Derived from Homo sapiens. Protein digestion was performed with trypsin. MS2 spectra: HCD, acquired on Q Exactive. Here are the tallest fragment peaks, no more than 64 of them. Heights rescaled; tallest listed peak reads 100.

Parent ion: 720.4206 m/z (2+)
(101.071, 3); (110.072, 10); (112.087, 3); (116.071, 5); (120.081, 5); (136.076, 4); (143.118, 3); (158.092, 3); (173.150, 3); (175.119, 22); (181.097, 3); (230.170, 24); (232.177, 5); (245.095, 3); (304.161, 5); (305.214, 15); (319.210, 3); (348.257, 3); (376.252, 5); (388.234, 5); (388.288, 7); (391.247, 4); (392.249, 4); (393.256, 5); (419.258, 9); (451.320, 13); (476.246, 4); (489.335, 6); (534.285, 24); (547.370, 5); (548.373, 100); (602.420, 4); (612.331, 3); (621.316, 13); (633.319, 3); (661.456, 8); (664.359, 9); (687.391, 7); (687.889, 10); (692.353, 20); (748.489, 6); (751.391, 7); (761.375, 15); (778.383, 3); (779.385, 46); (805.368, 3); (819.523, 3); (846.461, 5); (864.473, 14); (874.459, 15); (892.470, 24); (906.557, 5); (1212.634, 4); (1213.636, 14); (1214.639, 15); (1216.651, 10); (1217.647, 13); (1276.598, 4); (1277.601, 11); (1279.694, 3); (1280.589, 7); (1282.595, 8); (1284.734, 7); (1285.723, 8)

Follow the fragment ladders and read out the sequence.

The neutral mass calculated from the precursor m/z 720.4206 and charge 2+ is 1438.827 Da.

y fragments, read from the C-terminus, starting with one water and one proton (19.018):
y1 451.320: +432.302 = K(+304.21)
y2 548.373: +97.053 = P
y3 661.456: +113.083 = L/I
y4 748.489: +87.033 = S
y5 819.523: +71.034 = A
y6 906.557: +87.034 = S
From: last y ion; to: whole peptide (MH+); difference: 533.28 = maybe D + N, after taking off the terminal +304.21; order not shown

Beginning at a proton (1.007), read the b ions from the N-terminus:
b1 419.258: +418.251 = N with the terminal +304.21
b2 534.285: +115.027 = D
b3 621.316: +87.031 = S
b4 692.353: +71.037 = A
b5 779.385: +87.032 = S
b6 892.470: +113.085 = L/I
MH+ less water exceeds the last b ion by 529.35, corresponding to maybe K(+304.21) + P; order not shown

Matched peptide: (+304.21)-NDSASLPK(+304.21). Calculated mass: 1438.828 Da. The masses do not tell L from I, so that choice is not read from the ladders.

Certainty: near certain
Matched peaks: y2 548.37, b5 779.39, b6 892.47, b2 534.29, b4 692.35, b5-H2O 761.38, b6-H2O 874.46, intact tag 305.21, a6 864.47, y1 451.32, b3 621.32, b1 419.26, a4 664.36, y3 661.46, a5 751.39, y4 748.49, y6 906.56, y5 819.52